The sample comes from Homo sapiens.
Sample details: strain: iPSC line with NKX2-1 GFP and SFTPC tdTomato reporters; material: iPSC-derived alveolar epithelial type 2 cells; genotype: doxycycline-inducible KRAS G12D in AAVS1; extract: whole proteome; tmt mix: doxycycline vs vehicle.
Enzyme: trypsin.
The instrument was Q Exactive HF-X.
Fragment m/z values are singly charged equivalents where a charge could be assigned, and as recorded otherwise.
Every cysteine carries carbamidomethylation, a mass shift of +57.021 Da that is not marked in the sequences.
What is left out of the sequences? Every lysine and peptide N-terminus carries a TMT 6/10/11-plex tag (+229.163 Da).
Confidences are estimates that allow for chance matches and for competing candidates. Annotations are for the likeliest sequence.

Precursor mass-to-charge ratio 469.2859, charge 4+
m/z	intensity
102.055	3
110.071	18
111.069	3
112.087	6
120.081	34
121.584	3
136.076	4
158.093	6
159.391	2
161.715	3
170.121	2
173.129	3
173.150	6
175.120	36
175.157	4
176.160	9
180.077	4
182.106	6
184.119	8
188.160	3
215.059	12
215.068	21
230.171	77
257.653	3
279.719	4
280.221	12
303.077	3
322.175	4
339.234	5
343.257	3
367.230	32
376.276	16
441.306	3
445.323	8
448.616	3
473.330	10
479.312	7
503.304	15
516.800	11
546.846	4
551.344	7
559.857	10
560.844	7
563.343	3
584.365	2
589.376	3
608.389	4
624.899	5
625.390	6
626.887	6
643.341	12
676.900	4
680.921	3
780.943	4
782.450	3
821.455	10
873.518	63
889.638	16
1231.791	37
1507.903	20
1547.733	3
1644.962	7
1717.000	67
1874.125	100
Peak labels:
y1	175.12
y3	889.64
y3^2	445.32
y6^2	559.86
y7	1231.79
y8^2	680.92
y9	1507.90
y9^3	503.30
b1	367.23
b1^2	184.12
b2^2	257.65
b3	643.34
b3^2	322.18
y1-NH3	158.09
y6-NH3^2	551.34
a1	339.23
precursor	1874.13
Imm-E	102.06
Imm-H	110.07
Imm-R-NH3	112.09
Imm-F	120.08
cleaved tag	230.17
Rank 1: HFELGGDKKR (confidence 0.99)
Formula: C76[13C]12H143N20[15N]3O21; Monoisotopic mass: 1873.1143 Da; Mass error: +0.1 ppm; Precursor neutral mass: 1873.114 Da